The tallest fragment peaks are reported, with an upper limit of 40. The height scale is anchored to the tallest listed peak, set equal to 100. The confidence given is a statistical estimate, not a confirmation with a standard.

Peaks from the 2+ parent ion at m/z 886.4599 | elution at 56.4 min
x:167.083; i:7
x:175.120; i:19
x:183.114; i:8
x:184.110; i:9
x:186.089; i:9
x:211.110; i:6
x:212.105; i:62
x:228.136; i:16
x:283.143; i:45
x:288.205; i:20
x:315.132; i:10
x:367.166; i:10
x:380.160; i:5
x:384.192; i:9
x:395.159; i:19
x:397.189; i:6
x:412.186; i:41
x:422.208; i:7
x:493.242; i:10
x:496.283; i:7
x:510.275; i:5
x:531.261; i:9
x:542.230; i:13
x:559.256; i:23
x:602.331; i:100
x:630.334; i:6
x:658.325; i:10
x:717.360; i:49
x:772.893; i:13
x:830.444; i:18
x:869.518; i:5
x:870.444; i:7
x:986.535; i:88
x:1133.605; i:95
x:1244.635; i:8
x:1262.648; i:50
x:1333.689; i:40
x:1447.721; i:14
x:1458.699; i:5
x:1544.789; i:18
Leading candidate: LNPNAEFVGIDGQELR
Certainty: 99%
Precursor mass error: +8.6 ppm | Share of listed intensity explained: 88% | Bonds covered: 11 of 15 | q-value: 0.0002 | Order taken from the database: L1-N2, V8-G9, G12-E14
Fragment assignments: y(1)+ (175.120) | internal NP-CO (184.110) | internal NA (186.089) | b(2)-NH3+ (211.110) | internal NP (212.105) | b(2)+ (228.136) | internal PNA (283.143) | y(2)+ (288.205) | internal NAE (315.132) | internal NPNA (397.189) | internal PNAE (412.186) | b(4)-NH3+ (422.208) | b(5)-NH3+ (493.242) | b(5)+ (510.275) | internal PNAEF (559.256) | y(5)+ (602.331) | internal PNAEFV (658.325) | y(6)+ (717.360) | y(14)++ (772.893) | y(7)+ (830.444) | y(8)-NH3+ (870.444) | y(9)+ (986.535) | y(10)+ (1133.605) | y(11)-H2O+ (1244.635) | y(11)+ (1262.648) | y(12)+ (1333.689) | y(13)+ (1447.721) | y(14)+ (1544.789)

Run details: Enzymatic digestion was performed using trypsin. Spectra from Orbitrap Fusion Lumos, fragmentation method HCD.